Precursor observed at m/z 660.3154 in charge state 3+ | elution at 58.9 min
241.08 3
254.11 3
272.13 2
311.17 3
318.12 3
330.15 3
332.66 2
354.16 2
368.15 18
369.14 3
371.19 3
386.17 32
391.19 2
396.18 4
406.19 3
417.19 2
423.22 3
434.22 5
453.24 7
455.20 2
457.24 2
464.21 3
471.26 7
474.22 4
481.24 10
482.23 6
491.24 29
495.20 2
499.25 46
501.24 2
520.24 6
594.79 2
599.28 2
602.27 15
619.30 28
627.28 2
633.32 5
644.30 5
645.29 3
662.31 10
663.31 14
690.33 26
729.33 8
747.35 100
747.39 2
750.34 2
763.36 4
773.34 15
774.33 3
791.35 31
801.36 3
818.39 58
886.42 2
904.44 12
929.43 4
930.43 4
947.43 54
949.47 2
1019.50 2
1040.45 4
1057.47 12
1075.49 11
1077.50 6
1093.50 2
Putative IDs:
* AGSGSTSSRLGGRGEEDVEK, 60%
* another sequence or form, 40%
Identified fragments: b9++ 396.18, b11++ 481.24, b12-NH3++ 501.24, y11++ 594.79, y5-NH3 602.27, y5 619.30, b9-H2O 773.34, b9-NH3 774.33, b9 791.35, b10-H2O 886.42, b10 904.44, y10-H2O 1057.47, y10 1075.49

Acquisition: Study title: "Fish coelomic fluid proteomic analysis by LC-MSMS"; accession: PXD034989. Digestion: trypsin. What were the spectra measured on? timsTOF Pro.